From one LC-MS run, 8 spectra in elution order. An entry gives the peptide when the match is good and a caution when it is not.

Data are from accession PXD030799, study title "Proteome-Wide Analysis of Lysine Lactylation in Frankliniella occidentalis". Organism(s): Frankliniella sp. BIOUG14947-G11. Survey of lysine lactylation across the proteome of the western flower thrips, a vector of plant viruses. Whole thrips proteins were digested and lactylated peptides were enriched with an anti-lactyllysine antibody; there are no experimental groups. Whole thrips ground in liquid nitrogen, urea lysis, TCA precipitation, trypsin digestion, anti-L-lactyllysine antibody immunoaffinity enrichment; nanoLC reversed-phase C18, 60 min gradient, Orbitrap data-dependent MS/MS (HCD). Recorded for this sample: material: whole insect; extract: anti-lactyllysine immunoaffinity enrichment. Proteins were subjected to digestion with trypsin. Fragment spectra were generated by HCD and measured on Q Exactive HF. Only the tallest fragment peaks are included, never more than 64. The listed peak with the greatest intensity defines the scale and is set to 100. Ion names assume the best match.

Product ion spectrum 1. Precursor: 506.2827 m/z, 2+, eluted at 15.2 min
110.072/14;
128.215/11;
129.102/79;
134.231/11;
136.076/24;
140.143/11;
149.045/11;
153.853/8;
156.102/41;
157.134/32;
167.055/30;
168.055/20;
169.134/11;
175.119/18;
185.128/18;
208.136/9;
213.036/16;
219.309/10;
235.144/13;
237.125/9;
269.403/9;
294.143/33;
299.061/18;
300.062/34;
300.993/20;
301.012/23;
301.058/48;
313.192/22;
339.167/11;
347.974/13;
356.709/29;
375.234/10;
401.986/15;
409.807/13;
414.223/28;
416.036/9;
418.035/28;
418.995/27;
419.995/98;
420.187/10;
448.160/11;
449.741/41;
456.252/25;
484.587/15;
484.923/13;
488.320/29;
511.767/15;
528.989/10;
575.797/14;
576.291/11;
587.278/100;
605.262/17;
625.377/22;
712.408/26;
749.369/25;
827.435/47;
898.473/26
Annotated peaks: 175.119 y1 | 375.234 y2 | 488.320 y3 | 625.377 y4 | 313.192 y4²⁺ | 712.408 y5 | 356.709 y5²⁺ | 827.435 y6 | 414.223 y6²⁺ | 898.473 y7 | 449.741 y7²⁺ | 185.128 b2 | 157.134 a2 | 110.072 H immonium
Peptide candidates: {"LADSHLK[+72.0211]R": 0.90}
Modifications: lactylation on K7; Share of listed intensity explained: 27%; Backbone bonds with an ion: 7 of 7; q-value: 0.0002; Protein: Globin-1 subunit beta (LOC113205635, A0A6J1S901)

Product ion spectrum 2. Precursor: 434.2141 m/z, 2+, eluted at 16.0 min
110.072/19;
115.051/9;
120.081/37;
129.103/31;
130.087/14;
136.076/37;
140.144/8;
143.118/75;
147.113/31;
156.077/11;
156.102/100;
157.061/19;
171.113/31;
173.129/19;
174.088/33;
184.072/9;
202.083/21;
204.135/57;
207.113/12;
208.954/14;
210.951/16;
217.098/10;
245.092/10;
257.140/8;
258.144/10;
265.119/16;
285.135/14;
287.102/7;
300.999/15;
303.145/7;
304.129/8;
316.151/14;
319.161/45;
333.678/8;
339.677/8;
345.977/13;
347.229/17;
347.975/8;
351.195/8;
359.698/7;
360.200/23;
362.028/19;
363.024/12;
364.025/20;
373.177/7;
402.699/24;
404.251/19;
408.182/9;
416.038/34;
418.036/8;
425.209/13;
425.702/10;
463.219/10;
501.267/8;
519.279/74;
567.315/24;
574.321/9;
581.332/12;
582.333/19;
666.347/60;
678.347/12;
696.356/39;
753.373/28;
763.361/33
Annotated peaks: 147.113 y1 | 204.135 y2 | 319.161 y3 | 519.279 y4 | 666.347 y5 | 333.678 y5²⁺ | 753.373 y6 | 202.083 b2 | 129.103 y1-H2O | 130.087 y1-NH3 | 501.267 y4-H2O | 184.072 b2-H2O | 174.088 a2 | 425.209 precursor-H2O²⁺ | 425.702 precursor-NH3²⁺ | 463.219 int FK[+72.0211]D | 120.081 F immonium
Peptide candidates: {"NSFK[+72.0211]DGK": 0.90}
Modifications: lactylation on K4; Share of listed intensity explained: 36%; Backbone bonds with an ion: 6 of 6; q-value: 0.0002; Protein: Citrate synthase (LOC113204726, A0A6J1S3K9)

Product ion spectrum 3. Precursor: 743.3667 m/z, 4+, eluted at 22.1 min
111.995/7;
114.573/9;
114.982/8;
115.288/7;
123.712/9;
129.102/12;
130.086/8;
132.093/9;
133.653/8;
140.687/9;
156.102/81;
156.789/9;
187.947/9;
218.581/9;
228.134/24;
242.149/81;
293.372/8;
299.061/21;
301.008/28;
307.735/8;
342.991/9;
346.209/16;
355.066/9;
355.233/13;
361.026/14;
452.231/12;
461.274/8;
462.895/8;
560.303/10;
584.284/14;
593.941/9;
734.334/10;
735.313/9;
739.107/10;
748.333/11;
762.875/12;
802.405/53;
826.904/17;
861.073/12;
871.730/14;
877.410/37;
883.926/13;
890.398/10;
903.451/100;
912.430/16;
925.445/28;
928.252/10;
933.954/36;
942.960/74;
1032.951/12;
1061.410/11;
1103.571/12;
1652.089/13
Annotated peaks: 346.209 y3 | 560.303 y5 | 802.405 y8 | 903.451 y9 | 452.231 y9²⁺ | 1103.571 y10 | 242.149 b2 | 355.233 b3 | 762.875 b13²⁺ | 826.904 b14²⁺ | 883.926 b15²⁺ | 129.102 y1-H2O | 130.086 y1-NH3 | 925.445 b16-H2O²⁺ | 739.107 precursor-NH3⁴⁺
Peptide candidates: {"LQIPNHNVHHGNYQNTK[+72.0211]TGGQDVAQK": 0.40, "none of these": 0.60}

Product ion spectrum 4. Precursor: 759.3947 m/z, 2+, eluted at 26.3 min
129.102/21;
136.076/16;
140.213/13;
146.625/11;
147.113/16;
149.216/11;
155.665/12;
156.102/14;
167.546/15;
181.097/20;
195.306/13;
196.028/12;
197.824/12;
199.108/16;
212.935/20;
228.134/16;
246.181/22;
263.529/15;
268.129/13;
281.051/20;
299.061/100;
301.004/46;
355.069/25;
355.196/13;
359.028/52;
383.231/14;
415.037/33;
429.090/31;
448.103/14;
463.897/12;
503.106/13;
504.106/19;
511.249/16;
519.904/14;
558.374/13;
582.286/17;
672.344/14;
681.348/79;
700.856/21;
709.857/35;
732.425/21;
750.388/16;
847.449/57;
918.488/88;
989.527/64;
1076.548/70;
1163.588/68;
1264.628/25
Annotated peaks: 147.113 y1 | 246.181 y2 | 732.425 y6 | 847.449 y7 | 918.488 y8 | 989.527 y9 | 1076.548 y10 | 1163.588 y11 | 1264.628 y12 | 681.348 y13²⁺ | 709.857 y14²⁺ | 355.196 b4 | 672.344 y13-H2O²⁺ | 700.856 y14-H2O²⁺ | 511.249 b6-H2O | 582.286 b7-H2O | 129.102 a2 | 750.388 precursor-H2O²⁺ | 181.097 int PT-H2O | 199.108 int PT
Peptide candidates: {"VGPTSSAADTANK[+72.0211]VK": 0.85, "none of these": 0.15}
Modifications: lactylation on K13; Share of listed intensity explained: 54%; Backbone bonds with an ion: 11 of 14; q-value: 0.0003; Protein: Ras-related protein Rab-1A (LOC113215643, A0A6J1TCU7)

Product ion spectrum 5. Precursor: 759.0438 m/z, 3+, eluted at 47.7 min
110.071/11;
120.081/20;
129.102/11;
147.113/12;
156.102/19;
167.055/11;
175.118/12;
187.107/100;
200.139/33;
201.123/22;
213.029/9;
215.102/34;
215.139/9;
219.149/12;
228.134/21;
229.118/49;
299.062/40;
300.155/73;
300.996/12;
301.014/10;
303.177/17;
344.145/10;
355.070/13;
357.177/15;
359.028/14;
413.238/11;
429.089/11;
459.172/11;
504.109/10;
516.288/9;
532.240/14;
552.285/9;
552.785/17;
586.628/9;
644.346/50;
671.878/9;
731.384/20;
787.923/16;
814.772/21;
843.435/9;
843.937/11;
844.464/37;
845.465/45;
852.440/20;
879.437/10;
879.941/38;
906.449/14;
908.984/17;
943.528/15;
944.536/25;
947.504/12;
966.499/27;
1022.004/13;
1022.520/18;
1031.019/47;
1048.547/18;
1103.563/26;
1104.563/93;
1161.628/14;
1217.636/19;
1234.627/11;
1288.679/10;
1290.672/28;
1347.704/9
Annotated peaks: 147.113 y1 | 906.449 y8 | 1234.627 y10 | 1347.704 y11 | 731.384 y12²⁺ | 787.923 y13²⁺ | 852.440 y14²⁺ | 908.984 y15²⁺ | 966.499 y16²⁺ | 1031.019 y17²⁺ | 215.102 b2 | 344.145 b3 | 459.172 b4 | 129.102 y1-H2O | 843.435 y14-H2O²⁺ | 843.937 y14-NH3²⁺ | 187.107 a2 | 357.177 int ELN
Peptide candidates: {"DVEDLELNLQK[+72.0211]SEQDKATK": 0.85, "none of these": 0.15}
Modifications: lactylation on K11; Share of listed intensity explained: 28%; Backbone bonds with an ion: 10 of 18; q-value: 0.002

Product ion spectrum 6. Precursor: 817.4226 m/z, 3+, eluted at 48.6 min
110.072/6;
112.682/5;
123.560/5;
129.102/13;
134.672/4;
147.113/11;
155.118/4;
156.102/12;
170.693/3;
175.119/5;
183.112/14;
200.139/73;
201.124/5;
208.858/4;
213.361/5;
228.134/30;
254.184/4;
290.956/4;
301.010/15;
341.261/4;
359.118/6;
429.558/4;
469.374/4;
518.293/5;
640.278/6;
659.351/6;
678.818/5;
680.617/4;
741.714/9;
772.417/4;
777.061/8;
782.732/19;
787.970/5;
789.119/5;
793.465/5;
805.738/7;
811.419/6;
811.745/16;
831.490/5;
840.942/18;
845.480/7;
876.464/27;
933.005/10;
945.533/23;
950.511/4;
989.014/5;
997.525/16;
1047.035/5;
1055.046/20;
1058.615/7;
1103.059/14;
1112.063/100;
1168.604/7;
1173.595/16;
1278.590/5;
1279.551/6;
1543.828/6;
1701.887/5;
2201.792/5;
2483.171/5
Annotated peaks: 147.113 y1 | 518.293 y4 | 831.490 y6 | 945.533 y7 | 1058.615 y8 | 1543.828 y12 | 772.417 y12²⁺ | 840.942 y13²⁺ | 876.464 y14²⁺ | 933.005 y15²⁺ | 997.525 y16²⁺ | 1055.046 y17²⁺ | 1112.063 y18²⁺ | 741.714 y18³⁺ | 1168.604 y19²⁺ | 228.134 b2 | 1279.551 b11 | 640.278 b11²⁺ | 129.102 y1-H2O | 989.014 y16-NH3²⁺ | 1103.059 y18-H2O²⁺ | 200.139 a2 | 811.419 precursor-H2O³⁺ | 811.745 precursor-NH3³⁺ | 359.118 int NDE | 110.072 H immonium
Peptide candidates: {"NLNDEIAHQDELINK[+72.0211]LNKEK": 0.85, "none of these": 0.15}
Modifications: lactylation on K15; Share of listed intensity explained: 67%; Backbone bonds with an ion: 14 of 19; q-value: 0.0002

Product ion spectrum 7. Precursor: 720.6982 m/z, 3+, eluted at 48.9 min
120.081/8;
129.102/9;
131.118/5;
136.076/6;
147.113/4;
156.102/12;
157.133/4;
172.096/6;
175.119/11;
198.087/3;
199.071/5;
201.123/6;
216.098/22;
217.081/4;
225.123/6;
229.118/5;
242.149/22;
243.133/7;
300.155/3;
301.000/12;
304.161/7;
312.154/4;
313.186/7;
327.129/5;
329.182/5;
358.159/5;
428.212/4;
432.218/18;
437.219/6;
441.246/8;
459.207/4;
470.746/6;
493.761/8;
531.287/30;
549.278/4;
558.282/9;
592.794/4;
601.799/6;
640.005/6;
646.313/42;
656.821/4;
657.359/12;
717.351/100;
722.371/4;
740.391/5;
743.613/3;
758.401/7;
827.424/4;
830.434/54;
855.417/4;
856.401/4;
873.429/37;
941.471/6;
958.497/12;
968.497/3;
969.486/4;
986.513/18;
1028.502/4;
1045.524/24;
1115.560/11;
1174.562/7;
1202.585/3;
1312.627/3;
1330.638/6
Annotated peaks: 175.119 y1 | 304.161 y2 | 432.218 y3 | 531.287 y4 | 646.313 y5 | 717.351 y6 | 830.434 y7 | 958.497 y8 | 1045.524 y9 | 1174.562 y10 | 242.149 b2 | 313.186 b3 | 941.471 y8-NH3 | 470.746 y8-H2O²⁺ | 1028.502 y9-NH3 | 225.123 b2-NH3 | 968.497 b8-NH3 | 1312.627 b11-NH3 | 656.821 b11-NH3²⁺ | 198.087 int SQ-H2O | 199.071 int TD-H2O | 201.123 int DL-CO | 216.098 int SQ | 217.081 int TD | 229.118 int DL | 243.133 int LE | 300.155 int LAD | 329.182 int SQL | 358.159 int DLE | 428.212 int QLAD | 459.207 int TDLE
Peptide candidates: {"LQAQ[+0.9840]K[+86.0368]TDLESQLADVQER via the M+1 peak": 0.75, "LQAQK[+86.0368]TDLESQLADVQER via the M+2 peak": 0.10}

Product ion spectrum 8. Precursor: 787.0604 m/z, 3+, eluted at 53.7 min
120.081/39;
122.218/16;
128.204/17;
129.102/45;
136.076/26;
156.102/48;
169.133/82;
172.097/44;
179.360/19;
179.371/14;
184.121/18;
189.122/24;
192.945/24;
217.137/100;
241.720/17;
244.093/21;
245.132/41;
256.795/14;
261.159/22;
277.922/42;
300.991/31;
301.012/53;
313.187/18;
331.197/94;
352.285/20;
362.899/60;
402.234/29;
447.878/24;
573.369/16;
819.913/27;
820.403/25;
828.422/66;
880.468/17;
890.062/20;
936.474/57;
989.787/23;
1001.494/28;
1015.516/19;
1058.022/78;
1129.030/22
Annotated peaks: 331.197 y3 | 402.234 y4 | 1015.516 y9 | 828.422 y15²⁺ | 245.132 b2 | 129.102 y1-H2O | 313.187 y3-H2O | 819.913 y15-NH3²⁺ | 217.137 a2 | 136.076 Y immonium
Peptide candidates: {"IMN[+0.9840]EK[+86.0368]QIEQAAHELYAAPSK via the M+1 peak": 0.35, "none of these": 0.65}